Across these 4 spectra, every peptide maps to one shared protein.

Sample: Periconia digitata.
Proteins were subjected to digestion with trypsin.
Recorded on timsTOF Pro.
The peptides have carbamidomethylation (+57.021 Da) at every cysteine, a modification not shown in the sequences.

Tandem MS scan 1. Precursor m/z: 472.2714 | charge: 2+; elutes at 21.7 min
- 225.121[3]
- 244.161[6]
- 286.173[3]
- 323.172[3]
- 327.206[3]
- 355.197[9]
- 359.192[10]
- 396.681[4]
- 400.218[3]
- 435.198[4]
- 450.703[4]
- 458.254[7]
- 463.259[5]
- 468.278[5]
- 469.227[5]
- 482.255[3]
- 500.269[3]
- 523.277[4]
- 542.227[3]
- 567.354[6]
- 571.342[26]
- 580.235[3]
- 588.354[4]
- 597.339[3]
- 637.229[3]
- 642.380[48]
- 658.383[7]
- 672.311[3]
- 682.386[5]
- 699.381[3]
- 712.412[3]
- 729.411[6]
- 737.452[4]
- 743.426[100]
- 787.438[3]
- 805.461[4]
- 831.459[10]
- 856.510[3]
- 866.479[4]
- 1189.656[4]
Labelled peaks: y2 at 244.161, y5^2+ at 286.173, b4-18 at 355.197, y3 at 359.192, y4 at 458.254, b5-18 at 468.278, b6-18 at 567.354, y5 at 571.342, y6 at 642.380, b7-18 at 682.386, y7 at 743.426, y8 at 856.510
Match: SLTAIVDPK
Posterior probability: 0.99

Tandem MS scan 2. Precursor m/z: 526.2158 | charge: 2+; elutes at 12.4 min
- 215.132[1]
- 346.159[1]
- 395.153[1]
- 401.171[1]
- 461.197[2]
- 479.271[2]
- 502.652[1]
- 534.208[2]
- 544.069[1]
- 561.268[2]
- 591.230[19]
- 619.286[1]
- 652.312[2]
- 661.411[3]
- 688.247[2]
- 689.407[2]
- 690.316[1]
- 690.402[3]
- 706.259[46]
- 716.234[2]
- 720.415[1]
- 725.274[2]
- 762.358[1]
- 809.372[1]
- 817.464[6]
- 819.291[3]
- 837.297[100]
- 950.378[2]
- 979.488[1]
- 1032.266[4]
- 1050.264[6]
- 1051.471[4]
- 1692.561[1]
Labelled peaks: y3-18 at 401.171, b4 at 461.197, y4 at 534.208, y5 at 591.230, y6-18 at 688.247, y6 at 706.259, y7-18 at 819.291, y7 at 837.297, y8 at 950.378
Match: TLMDGDEDR
Posterior probability: 0.99

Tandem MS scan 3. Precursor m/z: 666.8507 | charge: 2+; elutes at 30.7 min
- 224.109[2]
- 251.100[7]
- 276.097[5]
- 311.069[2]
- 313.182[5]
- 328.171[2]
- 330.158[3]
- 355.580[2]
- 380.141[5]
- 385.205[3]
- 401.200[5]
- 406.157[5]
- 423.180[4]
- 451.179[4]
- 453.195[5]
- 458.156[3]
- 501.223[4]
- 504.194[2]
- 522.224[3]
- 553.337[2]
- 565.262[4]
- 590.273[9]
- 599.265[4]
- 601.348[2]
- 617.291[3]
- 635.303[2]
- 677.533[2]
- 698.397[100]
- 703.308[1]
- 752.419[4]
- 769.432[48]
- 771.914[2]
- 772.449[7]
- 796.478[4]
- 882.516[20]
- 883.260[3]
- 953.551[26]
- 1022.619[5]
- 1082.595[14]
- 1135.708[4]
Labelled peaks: b2 at 251.100, b3 at 380.141, EALA internal at 385.205, b4 at 451.179, y5 at 601.348, b6-18 at 617.291, b6 at 635.303, y6 at 698.397, y7 at 769.432, y8 at 882.516, y9 at 953.551, y10 at 1082.595
Match: SYEALAPMVVPR
Posterior probability: 0.99

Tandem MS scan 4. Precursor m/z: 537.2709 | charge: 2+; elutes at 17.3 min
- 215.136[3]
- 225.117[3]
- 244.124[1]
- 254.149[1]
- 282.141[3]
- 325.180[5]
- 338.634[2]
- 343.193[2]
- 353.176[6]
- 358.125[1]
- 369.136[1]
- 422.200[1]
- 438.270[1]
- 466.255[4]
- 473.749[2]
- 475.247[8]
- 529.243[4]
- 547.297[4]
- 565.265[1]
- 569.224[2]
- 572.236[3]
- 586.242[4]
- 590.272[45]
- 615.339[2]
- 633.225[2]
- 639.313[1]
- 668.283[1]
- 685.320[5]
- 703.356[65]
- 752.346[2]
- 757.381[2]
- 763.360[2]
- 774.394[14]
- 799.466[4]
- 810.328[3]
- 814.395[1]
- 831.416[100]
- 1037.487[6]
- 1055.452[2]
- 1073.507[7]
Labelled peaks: a2 at 215.136, b3-18 at 282.141, y3-18 at 343.193, b4-18 at 353.176, y4 at 475.247, y5 at 590.272, y6 at 703.356, y7 at 774.394, y8-17 at 814.395, y8 at 831.416
Match: ELGAIDNDVK
Posterior probability: 0.99

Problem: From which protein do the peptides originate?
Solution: V-type proton ATPase subunit C (PDIGIT_LOCUS7317, A0A9W4UE56).

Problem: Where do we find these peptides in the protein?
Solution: TLMDGDEDR (83-91), ELGAIDNDVK (133-142), SLTAIVDPK (170-178), SYEALAPMVVPR (205-216).

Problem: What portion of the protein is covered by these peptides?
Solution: The sequence coverage is 40 of 392 residues, equal to 10%.